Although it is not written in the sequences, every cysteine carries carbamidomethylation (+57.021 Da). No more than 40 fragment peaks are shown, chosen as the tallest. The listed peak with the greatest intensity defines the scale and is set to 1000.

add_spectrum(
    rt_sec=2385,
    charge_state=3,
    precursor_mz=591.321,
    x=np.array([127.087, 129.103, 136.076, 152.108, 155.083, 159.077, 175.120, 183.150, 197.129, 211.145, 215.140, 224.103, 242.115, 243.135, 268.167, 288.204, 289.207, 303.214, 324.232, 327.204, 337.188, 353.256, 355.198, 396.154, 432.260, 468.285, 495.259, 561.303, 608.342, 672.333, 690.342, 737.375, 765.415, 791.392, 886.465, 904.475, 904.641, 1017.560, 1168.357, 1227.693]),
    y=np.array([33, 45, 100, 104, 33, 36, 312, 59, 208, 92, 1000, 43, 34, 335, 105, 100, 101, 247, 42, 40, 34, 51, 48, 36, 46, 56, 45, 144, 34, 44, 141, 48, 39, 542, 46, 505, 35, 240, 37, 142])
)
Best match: LQ[+0.9840]GTSGPLLLTEEEKR (confidence 99%)
Modifications: deamidation on Q2 | Share of listed intensity explained: 80% | Cleavages seen: 10 of 15 | Source protein: Cyclic AMP-responsive element-binding protein 3-like protein 1 (CREB3L1, Q96BA8) | Organism: Homo sapiens
Marked peaks:
internal-GP-CO: 127.087
internal-GP: 155.083
internal-GT: 159.077
y1: 175.120
internal-PL-CO: 183.150
internal-PL: 211.145
a2: 215.140
internal-SGP-H2O: 224.103
internal-SGP: 242.115
b2: 243.135
internal-GPL: 268.167
y2: 303.214
internal-PLL: 324.232
internal-SGPL: 355.198
y3: 432.260
y4: 561.303
y5-H2O: 672.333
y5: 690.342
y14^2+: 765.415
y6: 791.392
y7-H2O: 886.465
y7: 904.475
y8: 1017.560
y10: 1227.693

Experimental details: Organism of origin: Homo sapiens. The peptides result from digestion with trypsin. Fragmentation technique: HCD.